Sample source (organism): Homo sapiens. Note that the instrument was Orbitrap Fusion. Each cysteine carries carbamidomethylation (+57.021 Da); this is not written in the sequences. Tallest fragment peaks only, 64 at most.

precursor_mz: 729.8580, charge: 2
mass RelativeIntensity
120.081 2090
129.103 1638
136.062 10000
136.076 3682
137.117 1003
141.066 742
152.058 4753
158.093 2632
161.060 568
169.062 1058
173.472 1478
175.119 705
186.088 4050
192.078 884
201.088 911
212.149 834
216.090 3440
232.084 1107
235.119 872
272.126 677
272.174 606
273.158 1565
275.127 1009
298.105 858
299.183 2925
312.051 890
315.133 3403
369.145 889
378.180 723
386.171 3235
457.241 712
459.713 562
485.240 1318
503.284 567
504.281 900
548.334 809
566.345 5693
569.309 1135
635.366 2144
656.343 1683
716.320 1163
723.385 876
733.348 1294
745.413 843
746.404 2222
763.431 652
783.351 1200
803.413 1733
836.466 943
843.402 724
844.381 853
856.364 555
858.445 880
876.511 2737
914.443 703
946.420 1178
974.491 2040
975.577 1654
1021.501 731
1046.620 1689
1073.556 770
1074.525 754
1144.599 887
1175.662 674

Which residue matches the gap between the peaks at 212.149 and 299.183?
The separation is 87.034, consistent with serine (S) at residue mass 87.032.

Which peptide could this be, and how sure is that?
NAEAVLQS[+79.9663]PGLSGK[+8.0142] [secure, 99%]

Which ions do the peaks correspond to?
y6: 566.345
b2: 186.088
b3: 315.133
b4: 386.171
y3: 299.183
y9-H3PO4: 876.511
a2: 158.093
y7-H3PO4: 635.366
y9: 974.491
y11-H3PO4: 1046.620
y10-H3PO4: 975.577
b5: 485.240
y7: 733.348
y7-NH3: 716.320
b2-NH3: 169.062
y1-H2O: 137.117
internal AE: 201.088
b4-NH3: 369.145
y11: 1144.599
b3-NH3: 298.105
y8-NH3: 844.381
y2: 212.149
y6-H2O: 548.334
y10: 1073.556
y8-H2O: 843.402
a5: 457.241
internal AEA: 272.126
y12-H3PO4: 1175.662
y8-H3PO4: 763.431

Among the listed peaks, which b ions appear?
b2, b3, b4 and b5.

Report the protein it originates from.
Protein flightless-1 homolog (FLII, Q13045), residues 849 to 862.

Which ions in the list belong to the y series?
y2, y3, y6, y7, y9, y10 and y11.

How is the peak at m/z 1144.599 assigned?
m/z 1144.599 represents y11, namely the last 11 residues (AVLQSPGLSGK), charge 1+.